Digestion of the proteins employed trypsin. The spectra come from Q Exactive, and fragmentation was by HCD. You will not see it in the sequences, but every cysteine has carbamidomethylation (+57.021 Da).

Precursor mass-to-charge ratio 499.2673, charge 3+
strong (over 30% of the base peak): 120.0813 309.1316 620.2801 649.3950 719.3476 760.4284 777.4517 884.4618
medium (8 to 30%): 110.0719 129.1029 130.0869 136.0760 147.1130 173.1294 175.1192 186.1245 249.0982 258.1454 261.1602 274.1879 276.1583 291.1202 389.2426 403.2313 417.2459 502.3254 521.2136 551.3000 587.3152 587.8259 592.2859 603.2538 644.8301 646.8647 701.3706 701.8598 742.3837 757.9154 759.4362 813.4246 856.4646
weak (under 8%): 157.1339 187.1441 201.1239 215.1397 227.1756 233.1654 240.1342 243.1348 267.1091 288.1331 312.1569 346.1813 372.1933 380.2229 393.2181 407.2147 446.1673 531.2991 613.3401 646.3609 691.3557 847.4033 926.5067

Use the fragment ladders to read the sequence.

The precursor ion (m/z 499.2673, charge 3+) has a neutral mass of 1494.780 Da.

y series (read from the C-terminus; start 19.018, water plus a proton):
y1 147.1130: +128.0952 = K
y2 276.1583: +129.0453 = E
y3 389.2426: +113.0843 = L/I
y4 502.3254: +113.0828 = L/I
y5 649.3950: +147.0696 = F
y6 777.4517: +128.0567 = Q
MH+ - last y ion: 718.34 = an unresolved gap

In the b series, reading runs from the N-terminus and begins at a proton (1.007):
b? 309.1316: +308.1243 = an unresolved gap
b? 521.2136: +212.0820 = a gap that may be D + P (this step gives no order)
b? 620.2801: +99.0665 = V
b? 719.3476: +99.0675 = V
b? 847.4033: +128.0557 = Q

From these steps alone: [308.1243][212.0820]VVQFLLEK. Each L may be isoleucine.

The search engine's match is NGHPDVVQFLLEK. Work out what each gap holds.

308.1243: NGH, 308.123 by calculation
212.0820: PD, 212.080 by calculation
The peptide's calculated mass is 1494.783 Da.

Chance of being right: 99%
Ions assigned: 620.2801 = b6 | 649.3950 = y5 | 120.0813 = immonium F | 309.1316 = b3 | 777.4517 = y6 | 719.3476 = b7 | 760.4284 = y6-17 | 110.0719 = immonium H | 389.2426 = y3 | 502.3254 = y4 | 129.1029 = y1-18 | 147.1130 = y1 | 592.2859 = a6 | 258.1454 = y2-18 | 521.2136 = b5 | 276.1583 = y2 | 603.2538 = b6-17 | 261.1602 = FL internal | 130.0869 = y1-17 | 759.4362 = y6-18 | 291.1202 = b3-18 | 847.4033 = b8 | 380.2229 = y6-18(2+) | 233.1654 = FL-28 internal | 215.1397 = LE-28 internal | 691.3557 = a7 | 227.1756 = LL internal | 243.1348 = LE internal | 312.1569 = PDV internal